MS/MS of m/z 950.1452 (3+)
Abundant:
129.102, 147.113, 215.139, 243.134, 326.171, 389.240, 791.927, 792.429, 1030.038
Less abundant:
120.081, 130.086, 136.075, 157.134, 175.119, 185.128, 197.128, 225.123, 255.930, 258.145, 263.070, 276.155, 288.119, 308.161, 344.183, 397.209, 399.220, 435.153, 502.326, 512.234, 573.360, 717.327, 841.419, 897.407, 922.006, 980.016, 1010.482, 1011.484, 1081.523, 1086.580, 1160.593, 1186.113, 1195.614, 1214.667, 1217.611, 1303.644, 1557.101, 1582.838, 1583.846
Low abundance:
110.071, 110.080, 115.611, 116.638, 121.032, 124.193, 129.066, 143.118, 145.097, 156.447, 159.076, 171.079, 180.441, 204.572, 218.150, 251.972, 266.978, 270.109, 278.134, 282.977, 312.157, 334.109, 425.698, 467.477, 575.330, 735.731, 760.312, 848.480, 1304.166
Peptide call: EITADM[Oxidation]LTDFIPRDPDSTQLAIIEK
Reliability: near certain
Modified residues: oxidation on M6
Elemental formula: C124H202N30O44S
Mass error: -2.6 ppm
Backbone bonds with an ion: 14 of 24
Residues the ladder does not order: E1-I2, D5-M6, T8-D9, P12-D14, P15-L20
Peak assignments: y1 = 147.113, y2 = 276.155, y3 = 389.240, y4 = 502.326, y5 = 573.360, y11 = 1214.667, y14 = 1582.838, y14^2 = 791.927, y15^2 = 848.480, y16^2 = 922.006, y18^2 = 1030.038, y19^2 = 1086.580, y21^2 = 1217.611, y23^2 = 1303.644, b2 = 243.134, b3 = 344.183, y1-H2O = 129.102, y1-NH3 = 130.086, y2-H2O = 258.145, b2-H2O = 225.123, b3-H2O = 326.171, b4-H2O = 397.209, b5-H2O = 512.234, a2 = 215.139, internal LA-CO = 157.134, internal LA = 185.128, internal DM[Oxidation] = 263.070, internal TAD-H2O = 270.109, internal TAD = 288.119, internal ADM[Oxidation] = 334.109, internal TADM[Oxidation] = 435.153, imm(F) = 120.081, y14^2 isotope = 792.429, y14 isotope = 1583.846

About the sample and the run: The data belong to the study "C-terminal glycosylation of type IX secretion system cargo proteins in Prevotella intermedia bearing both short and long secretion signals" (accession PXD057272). Organism(s): Prevotella intermedia ATCC 25611 = DSM 20706. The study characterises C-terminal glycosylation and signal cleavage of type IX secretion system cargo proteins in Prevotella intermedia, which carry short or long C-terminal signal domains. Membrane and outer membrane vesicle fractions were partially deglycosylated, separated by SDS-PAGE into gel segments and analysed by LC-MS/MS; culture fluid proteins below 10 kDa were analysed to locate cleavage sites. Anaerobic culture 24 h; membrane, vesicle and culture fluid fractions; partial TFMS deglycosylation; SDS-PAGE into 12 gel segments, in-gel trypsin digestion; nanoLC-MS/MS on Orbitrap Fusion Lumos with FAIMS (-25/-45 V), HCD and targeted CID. Proteins were digested with trypsin. Instrument used: Orbitrap Fusion Lumos.